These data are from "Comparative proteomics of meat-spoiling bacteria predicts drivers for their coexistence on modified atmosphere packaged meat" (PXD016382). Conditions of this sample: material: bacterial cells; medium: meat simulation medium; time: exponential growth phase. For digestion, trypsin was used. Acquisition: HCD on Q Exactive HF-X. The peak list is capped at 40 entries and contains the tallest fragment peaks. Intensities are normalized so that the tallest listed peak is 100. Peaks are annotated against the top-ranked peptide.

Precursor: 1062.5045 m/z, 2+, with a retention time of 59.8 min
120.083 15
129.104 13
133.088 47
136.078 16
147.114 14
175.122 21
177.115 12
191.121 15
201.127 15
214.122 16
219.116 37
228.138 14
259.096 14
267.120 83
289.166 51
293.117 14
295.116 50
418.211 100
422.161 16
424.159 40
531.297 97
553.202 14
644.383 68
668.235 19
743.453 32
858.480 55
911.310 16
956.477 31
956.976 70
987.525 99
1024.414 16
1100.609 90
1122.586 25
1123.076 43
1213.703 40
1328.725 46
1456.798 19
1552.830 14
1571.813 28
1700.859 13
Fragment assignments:
175.122 y1 +R
289.166 y2 +N
418.211 y3 +E
531.297 y4 +I
644.383 y5 +I
743.453 y6 +V
858.480 y7 +D
987.525 y8 +E
1100.609 y9 +L
1213.703 y10 +L
1328.725 y11 +D
1456.798 y12 +Q
1571.813 y13 +D
1700.859 y14 +E
295.116 b2 +MY
424.159 b3 +E
553.202 b4 +E
668.235 b5 +D
1024.414 b8 +QDL
267.120 a2
259.096 internal-EE
293.117 internal-YE
422.161 internal-YEE
136.078 imm Y
Plausible peptides:
* MYEEDQDLLEDVIIENR	0.90
Mods: none | Calculated monoisotopic mass: 2122.9729 Da | Share of listed intensity explained: 72% | Bonds covered: 15 of 16 | Protein: Magnesium transporter (BTBSAS_30075, A0A1D2K7D8) | Measured neutral mass: 2122.994 Da